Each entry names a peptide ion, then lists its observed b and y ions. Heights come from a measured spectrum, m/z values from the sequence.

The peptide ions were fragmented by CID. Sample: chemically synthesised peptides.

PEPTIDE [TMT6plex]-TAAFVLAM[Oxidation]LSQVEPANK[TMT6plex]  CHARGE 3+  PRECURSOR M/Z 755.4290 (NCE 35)
329.708 6 y4²⁺
376.276 15 y1
394.229 4 y5²⁺
443.763 4 y6²⁺
473.292 10 b3
490.319 8 y2
507.793 2 y7²⁺
551.309 4 y8²⁺
561.356 4 y3
607.851 2 y9²⁺
620.361 4 b4
658.409 96 y4
681.368 10 y10²⁺
716.887 2 y11²⁺
719.429 17 b5
787.451 100 y5
832.513 15 b6
886.520 27 y6
903.550 12 b7
1014.578 4 y7
1050.586 10 b8
1101.610 4 y8
1163.670 10 b9
1250.702 6 b10
1477.829 2 b12
1606.871 4 b13

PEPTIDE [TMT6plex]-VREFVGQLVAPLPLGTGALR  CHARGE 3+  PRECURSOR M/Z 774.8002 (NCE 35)
344.211 2 y7²⁺
359.240 1 y3
392.737 9 y8²⁺
416.262 1 y4
449.279 1 y9²⁺
459.274 3 b6²⁺
497.806 6 y10²⁺
517.309 1 y5
523.303 22 b7²⁺
533.324 8 y11²⁺
574.331 9 y6
579.845 54 b8²⁺
614.382 2 b3
629.379 52 b9²⁺
639.401 1 y13²⁺
664.898 100 b10²⁺
687.415 4 y7
703.430 2 y14²⁺
713.424 15 b11²⁺
731.941 4 y15²⁺
761.451 2 b4
784.468 34 y8
860.519 1 b5
875.035 4 b14²⁺
897.552 5 y9
903.546 2 b15²⁺
917.541 1 b6
919.530 1 y18²⁺
954.069 2 b16²⁺
994.604 62 y10
1018.099 7 b18²⁺
1045.599 3 b7
1065.641 23 y11
1074.641 4 b19²⁺
1158.683 5 b8
1164.710 5 y12
1257.752 9 b9
1277.794 2 y13
1328.789 10 b10
1538.926 1 b12

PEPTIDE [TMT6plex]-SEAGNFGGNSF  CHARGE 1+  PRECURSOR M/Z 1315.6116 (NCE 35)
446.245 27 b2
517.282 24 b3
574.303 17 b4
628.273 2 y6
688.346 74 b5
799.337 3 y8
835.415 68 b6
870.374 4 y9
892.436 45 b7
949.458 36 b8
999.417 4 y10
1063.501 100 b9
1150.533 64 b10

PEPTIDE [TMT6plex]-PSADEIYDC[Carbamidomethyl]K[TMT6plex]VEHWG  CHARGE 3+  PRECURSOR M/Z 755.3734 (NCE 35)
262.119 2 y2
399.178 8 y3
414.255 1 b2
485.292 2 b3
492.777 1 y6²⁺
528.220 5 y4
572.792 17 y7²⁺
600.319 12 b4
627.289 5 y5
630.306 4 y8²⁺
711.837 6 y9²⁺
729.362 15 b5
768.379 2 y10²⁺
819.416 25 b10²⁺
832.901 4 y11²⁺
842.446 15 b6
868.950 33 b11²⁺
925.933 2 y13²⁺
933.471 100 b12²⁺
984.546 2 y6
1002.001 36 b13²⁺
1005.509 3 b7
1120.536 14 b8
1144.577 1 y7
1259.604 1 y8
1280.567 1 b9